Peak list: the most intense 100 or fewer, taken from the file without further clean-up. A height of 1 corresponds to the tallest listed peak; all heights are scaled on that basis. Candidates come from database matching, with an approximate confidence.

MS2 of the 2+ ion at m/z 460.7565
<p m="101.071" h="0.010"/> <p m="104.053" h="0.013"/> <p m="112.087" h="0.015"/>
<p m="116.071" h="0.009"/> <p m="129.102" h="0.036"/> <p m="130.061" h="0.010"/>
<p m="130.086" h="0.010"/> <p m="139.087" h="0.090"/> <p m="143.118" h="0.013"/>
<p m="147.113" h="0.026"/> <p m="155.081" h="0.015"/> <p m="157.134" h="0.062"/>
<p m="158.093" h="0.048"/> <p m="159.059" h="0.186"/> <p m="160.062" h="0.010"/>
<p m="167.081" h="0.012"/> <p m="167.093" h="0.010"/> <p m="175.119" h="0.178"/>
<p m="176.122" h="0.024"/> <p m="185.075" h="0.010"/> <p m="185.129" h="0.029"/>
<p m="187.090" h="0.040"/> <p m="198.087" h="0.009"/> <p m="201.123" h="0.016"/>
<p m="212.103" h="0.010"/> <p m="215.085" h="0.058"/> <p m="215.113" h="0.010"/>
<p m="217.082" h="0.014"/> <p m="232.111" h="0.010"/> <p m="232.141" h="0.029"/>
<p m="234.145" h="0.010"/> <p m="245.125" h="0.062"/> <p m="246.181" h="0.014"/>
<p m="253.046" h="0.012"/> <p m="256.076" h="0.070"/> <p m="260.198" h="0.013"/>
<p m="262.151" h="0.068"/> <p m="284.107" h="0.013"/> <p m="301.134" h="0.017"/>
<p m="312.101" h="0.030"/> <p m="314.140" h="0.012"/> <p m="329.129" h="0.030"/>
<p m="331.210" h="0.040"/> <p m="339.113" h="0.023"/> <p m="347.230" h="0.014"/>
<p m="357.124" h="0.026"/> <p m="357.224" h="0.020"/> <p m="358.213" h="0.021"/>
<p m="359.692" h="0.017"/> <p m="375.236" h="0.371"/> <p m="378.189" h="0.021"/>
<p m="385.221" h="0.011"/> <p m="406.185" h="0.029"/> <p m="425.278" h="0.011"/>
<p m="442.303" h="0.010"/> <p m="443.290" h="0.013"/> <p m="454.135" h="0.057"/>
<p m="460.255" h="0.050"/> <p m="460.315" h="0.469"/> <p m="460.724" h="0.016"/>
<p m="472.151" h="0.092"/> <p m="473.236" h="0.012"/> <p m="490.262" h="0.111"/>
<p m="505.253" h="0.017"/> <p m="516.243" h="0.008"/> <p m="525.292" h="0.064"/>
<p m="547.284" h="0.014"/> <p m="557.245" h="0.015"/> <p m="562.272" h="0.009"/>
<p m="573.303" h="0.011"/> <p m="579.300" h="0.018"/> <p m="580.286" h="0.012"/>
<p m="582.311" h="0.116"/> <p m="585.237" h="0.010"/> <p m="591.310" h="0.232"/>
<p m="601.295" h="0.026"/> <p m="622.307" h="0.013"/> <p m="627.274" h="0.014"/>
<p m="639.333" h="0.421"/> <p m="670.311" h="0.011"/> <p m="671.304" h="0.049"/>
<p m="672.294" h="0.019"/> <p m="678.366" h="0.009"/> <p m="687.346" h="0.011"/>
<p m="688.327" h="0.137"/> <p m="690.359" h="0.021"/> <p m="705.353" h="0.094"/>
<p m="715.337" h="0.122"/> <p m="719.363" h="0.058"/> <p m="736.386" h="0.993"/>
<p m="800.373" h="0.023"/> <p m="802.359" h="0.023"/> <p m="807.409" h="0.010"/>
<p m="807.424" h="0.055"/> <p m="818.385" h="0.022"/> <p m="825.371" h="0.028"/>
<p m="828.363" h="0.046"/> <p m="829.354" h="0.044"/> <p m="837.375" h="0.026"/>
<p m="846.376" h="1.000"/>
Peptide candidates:
* LAPGGH[Carbamidomethyl]VGR	probable, 90%
Modified residues: carbamidomethylation on H6
Elemental formula: C39H65N15O11
Calculated monoisotopic mass: 919.4988 Da
From protein: Large ribosomal subunit protein uL4 (Rpl4, Q9D8E6)
Residues: 240-248
Order not fixed by the main ion series: none
Annotated peaks: imm R-NH3 112.09; a2 157.13; y1-NH3 158.09; y1 175.12; y1+i 176.12; b2 185.13; internal-PGG 212.10; y2-NH3 215.11; y2 232.14; y3 331.21; internal-PGGH[Carbamidomethyl] 406.19; internal-PGGH[Carbamidomethyl]V 505.25; y4 525.29; internal-PGGH[Carbamidomethyl]VG 562.27; y5 582.31; y6-NH3 622.31; y6 639.33; y7-NH3 719.36; y7 736.39; y8 807.42

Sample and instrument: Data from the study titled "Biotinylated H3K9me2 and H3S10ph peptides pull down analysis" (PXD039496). Species: Mus musculus. Conditions of this sample: strain: EGFP-SSC cell line; material: spermatogonial stem cell lysate; treatment: H3S10ph peptide bait; time: 48 h differentiation co-culture; extract: biotin-streptavidin peptide pull-down, on-bead digest. Digestion of the proteins employed trypsin. Instrument: Orbitrap Fusion Lumos. The software merged each recognised isotope cluster into one peak at charge 1.